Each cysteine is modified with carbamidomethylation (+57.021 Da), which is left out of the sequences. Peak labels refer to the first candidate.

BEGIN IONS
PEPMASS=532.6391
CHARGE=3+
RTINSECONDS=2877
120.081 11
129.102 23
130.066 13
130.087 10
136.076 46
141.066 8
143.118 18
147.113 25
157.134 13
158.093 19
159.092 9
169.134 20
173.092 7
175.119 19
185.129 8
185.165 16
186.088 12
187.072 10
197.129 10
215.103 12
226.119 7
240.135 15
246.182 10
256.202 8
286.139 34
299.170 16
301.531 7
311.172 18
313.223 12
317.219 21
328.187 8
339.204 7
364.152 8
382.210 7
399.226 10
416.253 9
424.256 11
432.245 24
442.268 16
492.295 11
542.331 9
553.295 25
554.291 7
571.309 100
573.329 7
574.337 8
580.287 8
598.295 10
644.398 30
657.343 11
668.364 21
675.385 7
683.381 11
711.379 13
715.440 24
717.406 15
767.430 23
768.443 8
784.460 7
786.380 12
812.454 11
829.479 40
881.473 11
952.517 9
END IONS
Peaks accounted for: {"y1": 147.11, "y2": 246.18, "y3": 317.22, "y4": 432.25, "y6": 644.40, "y7": 715.44, "y8": 829.48, "b3": 313.22, "b4": 442.27, "b5": 571.31, "b6": 668.36, "b7": 767.43, "b8": 881.47, "b9": 952.52, "y1-H2O": 129.10, "y1-NH3": 130.09, "y8-NH3": 812.45, "b4-H2O": 424.26, "b5-H2O": 553.30, "int. AI-CO": 157.13, "int. NA-CO": 158.09, "int. PV-CO": 169.13, "int. AI": 185.13, "int. NA": 186.09, "int. DA": 187.07, "int. PV": 197.13, "int. VD": 215.10, "int. VDA": 286.14, "int. NAI": 299.17, "int. PVN": 311.17, "int. IVD": 328.19, "int. PVNA": 382.21, "int. AIVD": 399.23}
Suggested sequence: KAIEEPVNAIVDAVK (firm)
Elemental formula: C71H122N18O23 | Calculated monoisotopic mass: 1594.8930 Da | Matched intensity: 65% | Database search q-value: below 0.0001 | Organism: Streptomyces peucetius | Observed mass: 1594.895 Da

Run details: The sample derives from Streptomyces peucetius subsp. caesius. Digestion was done with trypsin. Acquired on Q Exactive HF with HCD.